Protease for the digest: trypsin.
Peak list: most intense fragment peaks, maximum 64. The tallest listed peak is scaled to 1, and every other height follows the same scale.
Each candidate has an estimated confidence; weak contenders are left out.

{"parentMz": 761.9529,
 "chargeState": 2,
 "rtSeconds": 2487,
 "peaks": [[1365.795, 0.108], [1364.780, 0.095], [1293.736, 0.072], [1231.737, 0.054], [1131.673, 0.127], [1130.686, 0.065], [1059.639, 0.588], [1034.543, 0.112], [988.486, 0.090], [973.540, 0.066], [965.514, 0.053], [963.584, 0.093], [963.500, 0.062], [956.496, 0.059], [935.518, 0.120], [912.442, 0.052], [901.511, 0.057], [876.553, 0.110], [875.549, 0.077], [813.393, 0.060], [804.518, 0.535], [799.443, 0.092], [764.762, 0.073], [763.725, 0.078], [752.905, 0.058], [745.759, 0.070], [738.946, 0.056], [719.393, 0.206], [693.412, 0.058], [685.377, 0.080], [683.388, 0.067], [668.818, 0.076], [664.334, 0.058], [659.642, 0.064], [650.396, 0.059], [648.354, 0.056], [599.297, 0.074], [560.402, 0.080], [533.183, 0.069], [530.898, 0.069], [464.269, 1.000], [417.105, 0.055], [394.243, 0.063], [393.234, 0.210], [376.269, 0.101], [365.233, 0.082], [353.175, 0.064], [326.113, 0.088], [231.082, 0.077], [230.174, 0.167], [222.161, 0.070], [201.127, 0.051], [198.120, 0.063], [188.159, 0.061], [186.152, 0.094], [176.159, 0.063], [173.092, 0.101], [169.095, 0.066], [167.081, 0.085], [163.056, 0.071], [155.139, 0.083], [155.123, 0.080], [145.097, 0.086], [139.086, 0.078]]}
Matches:
#1 [TMT6plex]-YAPSAPFALK[TMT6plex] [99%]
Theoretical neutral mass: 1521.8961 Da; Precursor mass error: -3.2 ppm; Share of listed intensity explained: 49%; Precursor neutral mass: 1521.891 Da; Order taken from the database: P3-S4, P6-F7
Fragment ions:
mz,ion
376.269,y1
560.402,y3
804.518,y5
875.549,y6
1059.639,y8
1130.686,y9
393.234,b1
464.269,b2
648.354,b4
719.393,b5
963.500,b7
1034.543,b8
394.243,y5-NH3 2+
365.233,a1
935.518,a7
169.095,int AP